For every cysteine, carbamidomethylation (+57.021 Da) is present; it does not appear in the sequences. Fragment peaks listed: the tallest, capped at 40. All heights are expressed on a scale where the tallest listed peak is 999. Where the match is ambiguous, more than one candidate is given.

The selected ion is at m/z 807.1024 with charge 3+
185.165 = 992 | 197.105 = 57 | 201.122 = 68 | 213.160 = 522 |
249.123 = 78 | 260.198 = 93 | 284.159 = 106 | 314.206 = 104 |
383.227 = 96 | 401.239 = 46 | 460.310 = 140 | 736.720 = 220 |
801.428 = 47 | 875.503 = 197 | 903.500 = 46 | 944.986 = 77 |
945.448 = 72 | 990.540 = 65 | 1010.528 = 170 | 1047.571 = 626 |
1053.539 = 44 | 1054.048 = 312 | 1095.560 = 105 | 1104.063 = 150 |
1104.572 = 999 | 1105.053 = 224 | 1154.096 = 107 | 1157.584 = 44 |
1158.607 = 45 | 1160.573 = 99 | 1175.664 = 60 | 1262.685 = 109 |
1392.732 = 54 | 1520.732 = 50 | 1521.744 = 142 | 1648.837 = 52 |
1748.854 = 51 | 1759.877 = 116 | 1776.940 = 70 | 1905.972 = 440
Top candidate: IVTSIEQKEESKGN[Deamidated]STQVSLIK, probable
PTMs: deamidation on N14
Molecular formula: C103H179N27O39
Calculated mass: 2418.2853 Da
Precursor error: +0.0 ppm
Matched intensity: 59%
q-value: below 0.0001
Source protein: 14-3-3 domain-containing protein (SMACR_00625, A0A8S8ZRF9)
Residues the ladder does not order: I1-V2, Q7-E10, S15-V18, S19-L20, I21-K22
Matched peaks: a2 185.165; internal VT 201.122; b2 213.160; y2 260.198; b3 314.206; b4-H2O 383.227; b4 401.239; y4 460.310; parent-NH3^3 801.428; y8 875.503; y17-NH3^2 944.986; y9 990.540; y10 1047.571; y19^2 1053.539; y20-NH3^2 1095.560; y20^2 1104.063; b10 1157.584; y11 1175.664; y12 1262.685; y16-NH3 1759.877; y16 1776.940; y17 1905.972

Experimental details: Organism of origin: Sordaria macrospora. Conditions of this sample: strain: R19027 (wild type); genotype: wild type; genome: PRJNA391581; material: mycelium; time: 7 days; medium: BMM liquid medium; method: trypsin digestion, pH 8. The enzyme used for digestion was trypsin.